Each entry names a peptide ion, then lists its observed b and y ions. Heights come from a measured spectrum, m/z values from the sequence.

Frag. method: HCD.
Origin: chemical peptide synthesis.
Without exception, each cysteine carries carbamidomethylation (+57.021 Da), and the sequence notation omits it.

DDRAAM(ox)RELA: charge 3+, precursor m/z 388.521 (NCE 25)
(194.085, 24) b3++|(203.139, 36) y2|(229.603, 19) b4++|(231.061, 19) b2|(265.122, 29) b5++|(338.640, 11) b6++|(387.162, 82) b3|(416.690, 72) b7++
(458.199, 134) b4|(481.211, 999) b8++|(488.283, 103) y4|(524.764, 140) y9++|(529.237, 108) b5|(537.753, 558) b9++|(635.318, 126) y5|(706.355, 15) y6

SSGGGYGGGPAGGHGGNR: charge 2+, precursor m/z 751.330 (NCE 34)
(175.071, 26) b2|(175.119, 88) y1|(289.114, 23) b4|(289.162, 21) y2|(346.136, 67) b5|(346.183, 64) y3|(403.205, 364) y4|(411.702, 142) y9++
(440.213, 118) y10++|(468.723, 144) y11++|(497.234, 228) y12++|(509.199, 33) b6|(540.264, 168) y5|(578.766, 179) y13++|(597.285, 208) y6|(607.276, 130) y14++
(635.787, 94) y15++|(654.307, 438) y7|(664.298, 190) y16++|(707.814, 77) y17++|(725.344, 130) y8|(822.397, 595) y9|(879.418, 361) y10|(936.439, 360) y11
(993.461, 999) y12|(1099.455, 42) b14|(1156.524, 160) y13|(1213.546, 119) y14|(1270.567, 60) y15|(1327.589, 67) y16

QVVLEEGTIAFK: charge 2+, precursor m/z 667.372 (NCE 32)
(147.113, 321) y1|(228.134, 560) b2|(294.181, 271) y2|(327.203, 236) b3|(365.218, 301) y3|(478.302, 140) y4|(636.372, 403) y6|(765.414, 553) y7
(894.457, 999) y8|(1106.609, 888) y10

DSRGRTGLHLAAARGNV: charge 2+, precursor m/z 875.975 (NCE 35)
(359.167, 69) b3|(572.290, 49) b5|(587.326, 42) y6|(653.852, 29) b13++|(696.895, 48) y14++|(731.903, 74) b14++|(760.414, 176) b15++|(771.447, 59) y8
(774.945, 68) y15++|(817.435, 425) b16++|(818.461, 999) y16++|(843.443, 77) b8|(908.506, 37) y9|(1078.612, 40) y11|(1179.659, 81) y12

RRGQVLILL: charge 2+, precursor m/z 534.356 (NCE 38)
(132.102, 93) y1|(245.186, 190) y2|(249.648, 61) b4++|(299.183, 205) b5++|(313.210, 31) b2|(355.725, 999) b6++|(412.267, 682) b7++|(468.809, 224) b8++
(597.358, 68) b5|(710.442, 254) b6|(823.526, 174) b7|(936.610, 16) b8

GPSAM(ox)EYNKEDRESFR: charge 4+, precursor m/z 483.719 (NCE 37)
(155.081, 463) b2|(175.119, 212) y1|(242.114, 134) b3|(313.151, 12) b4|(322.187, 32) y2|(347.685, 381) y5++|(394.195, 34) y9+++|(405.199, 488) y6++
(409.219, 145) y3|(448.549, 78) y10+++|(460.186, 16) b5|(469.720, 360) y7++|(491.564, 33) y11+++|(533.767, 312) y8++|(538.262, 127) y4|(540.575, 122) y12+++
(564.255, 91) y13+++|(590.789, 713) y9++|(593.265, 105) y14+++|(672.321, 999) y10++|(694.363, 125) y5|(736.842, 950) y11++|(809.390, 30) y6|(810.360, 174) y12++
(845.878, 22) y13++

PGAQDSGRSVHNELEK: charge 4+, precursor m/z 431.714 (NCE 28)
(147.113, 268) y1|(155.081, 132) b2|(226.119, 52) b3|(276.155, 86) y2|(316.666, 35) y5++|(354.177, 51) b4|(364.844, 243) b11+++|(385.196, 107) y6++
(389.239, 149) y3|(402.859, 287) b12+++|(419.218, 999) y11+++|(428.699, 132) b9++|(445.873, 822) b13+++|(457.560, 34) y12+++|(469.204, 327) b5|(478.233, 371) b10++
(483.567, 265) b14+++|(500.246, 190) y13+++|(518.282, 120) y4|(523.925, 232) y14+++|(526.582, 316) b15+++|(542.933, 893) y15+++|(546.763, 225) b11++|(584.807, 55) y10++
(603.784, 53) b12++|(628.323, 133) y11++|(632.325, 306) y5|(668.305, 156) b13++|(685.837, 358) y12++|(724.847, 33) b14++|(749.866, 220) y13++|(769.384, 30) y6
(955.459, 30) b10

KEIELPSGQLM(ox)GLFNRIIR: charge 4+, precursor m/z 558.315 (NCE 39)
(175.119, 999) y1|(258.145, 161) b2|(288.203, 507) y2|(355.708, 33) b6++|(371.229, 250) b3|(401.287, 65) y3|(409.753, 94) y6++|(466.295, 58) y7++
(494.806, 534) y8++|(500.271, 330) b4|(539.968, 80) y14+++|(568.324, 419) y9++|(613.356, 751) b5|(624.866, 336) y10++|(658.372, 57) y17+++|(688.895, 47) y11++
(701.386, 76) y18+++|(710.408, 188) b6|(717.406, 160) y12++|(760.922, 245) y13++|(797.440, 39) b7|(809.448, 113) y14++|(854.462, 46) b8|(982.520, 74) b9

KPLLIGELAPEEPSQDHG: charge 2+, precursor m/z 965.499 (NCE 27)
(213.098, 294) y2|(226.155, 116) b2|(328.125, 153) y3|(339.239, 204) b3|(452.323, 333) b4|(456.184, 47) y4|(543.216, 43) y5|(565.407, 561) b5
(622.429, 85) b6|(640.269, 661) y6|(751.471, 216) b7|(769.311, 117) y7|(796.384, 13) y15++|(852.926, 14) y16++|(859.454, 14) b16++|(864.555, 353) b8
(898.354, 21) y8|(901.452, 154) y17++|(927.983, 259) b17++|(935.592, 836) b9|(995.406, 999) y9|(1032.645, 11) b10|(1066.444, 360) y10|(1161.688, 66) b11
(1179.528, 148) y11|(1290.730, 216) b12|(1308.570, 50) y12|(1365.592, 288) y13|(1478.676, 45) y14

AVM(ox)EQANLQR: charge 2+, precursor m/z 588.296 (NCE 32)
(171.113, 385) b2|(175.119, 253) y1|(303.178, 263) y2|(318.148, 392) b3|(365.204, 16) y6++|(416.262, 185) y3|(429.725, 4) y7++|(447.191, 86) b4
(503.243, 408) y8++|(530.305, 424) y4|(552.777, 62) y9++|(575.249, 52) b5|(601.342, 827) y5|(646.286, 42) b6|(729.400, 686) y6|(760.329, 13) b7
(858.443, 999) y7|(873.413, 21) b8|(1005.478, 442) y8